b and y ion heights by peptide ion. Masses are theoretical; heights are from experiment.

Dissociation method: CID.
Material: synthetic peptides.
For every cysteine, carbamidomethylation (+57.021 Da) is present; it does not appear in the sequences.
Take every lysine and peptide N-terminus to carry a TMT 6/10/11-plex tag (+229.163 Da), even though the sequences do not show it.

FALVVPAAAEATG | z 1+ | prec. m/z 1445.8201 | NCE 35
448.276 11 b2
561.360 33 b3
660.428 63 b4
687.331 6 y8
759.497 100 b5
786.399 2 y9
856.549 2 b6
927.586 13 b7
998.552 22 y11
1069.661 16 b9
1198.703 29 b10
1269.740 24 b11
1370.788 26 b12

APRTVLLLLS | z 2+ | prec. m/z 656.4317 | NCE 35
219.134 2 y2
301.207 2 b1
434.284 4 b6²⁺
490.826 18 b7²⁺
547.368 81 b8²⁺
603.910 100 b9²⁺
867.561 2 b6
980.645 8 b7
1011.656 5 y9
1093.729 10 b8

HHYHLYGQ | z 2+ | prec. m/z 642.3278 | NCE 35
204.098 6 y2
367.229 23 b1
390.687 3 y6²⁺
402.709 95 b4²⁺
459.251 82 b5²⁺
480.245 17 y4
504.288 29 b2
540.782 71 b6²⁺
569.293 100 b7²⁺
617.304 33 y5
667.351 53 b3
780.367 21 y6
804.410 47 b4
917.426 63 y7
1080.558 2 b6
1137.579 3 b7

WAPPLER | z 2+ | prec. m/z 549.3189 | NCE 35
175.119 24 y1
304.162 3 y2
341.698 6 y6²⁺
416.250 47 b1
417.246 8 y3
487.287 100 b2
514.298 11 y4
584.339 7 b3
611.351 64 y5
681.392 2 b4
682.388 58 y6
794.476 27 b5
923.519 45 b6

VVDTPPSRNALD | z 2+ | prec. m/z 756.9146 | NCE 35
329.239 14 b1
428.307 7 b2
485.751 3 y9²⁺
541.314 5 b8²⁺
543.334 100 b3
588.310 2 y5
592.799 6 y11²⁺
598.335 6 b9²⁺
633.854 15 b10²⁺
644.382 19 b4
675.342 5 y6
690.396 46 b11²⁺
741.434 8 b5
772.395 4 y7
838.487 2 b6
869.448 20 y8
925.519 2 b7
970.495 84 y9
1085.522 7 y10
1184.591 9 y11
1266.700 1 b10

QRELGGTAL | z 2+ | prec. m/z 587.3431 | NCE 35
203.139 2 y2
358.229 5 b1
378.732 4 b4²⁺
407.243 6 b5²⁺
418.230 2 y5
435.753 6 b6²⁺
486.277 30 b7²⁺
514.330 8 b2
521.796 57 b8²⁺
531.314 100 y6
643.372 5 b3
756.457 3 b4
813.478 3 b5
816.457 5 y8
870.500 2 b6
971.547 4 b7
1042.584 3 b8

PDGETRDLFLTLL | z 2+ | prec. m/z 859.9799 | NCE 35
442.250 64 b2
443.235 17 b6²⁺
499.271 4 b3
500.749 22 b7²⁺
557.291 8 b8²⁺
628.314 33 b4
630.825 33 b9²⁺
639.359 1 y11²⁺
687.367 54 b10²⁺
696.872 2 y12²⁺
719.470 2 y6
729.362 87 b5
737.891 56 b11²⁺
794.433 100 b12²⁺
834.497 3 y7
885.463 3 b6
990.598 3 y8
1000.490 17 b7
1091.646 31 y9
1113.574 4 b8
1220.688 1 y10
1260.642 10 b9
1277.710 52 y11
1373.726 8 b10
1392.737 2 y12
1474.774 3 b11

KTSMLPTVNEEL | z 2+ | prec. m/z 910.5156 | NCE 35
504.230 2 y4
558.846 3 b6²⁺
587.428 9 b1
609.370 25 b7²⁺
658.904 24 b8²⁺
688.476 4 b2
715.926 40 b9²⁺
775.508 6 b3
780.447 66 b10²⁺
801.399 28 y7
844.968 100 b11²⁺
1019.632 81 b5
1217.733 8 b7
1316.801 14 b8
1430.844 3 b9

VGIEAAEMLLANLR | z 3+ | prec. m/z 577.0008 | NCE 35
175.119 4 y1
288.203 16 y2
386.260 11 b2
402.246 77 y3
415.749 9 y7²⁺
473.283 100 y4
480.271 5 y8²⁺
499.344 14 b3
551.308 32 y10²⁺
586.367 53 y5
615.829 4 y11²⁺
699.451 23 y6
700.882 23 y13²⁺
770.461 7 b6
830.492 5 y7
899.504 19 b7
1030.571 16 y9
1143.628 4 b9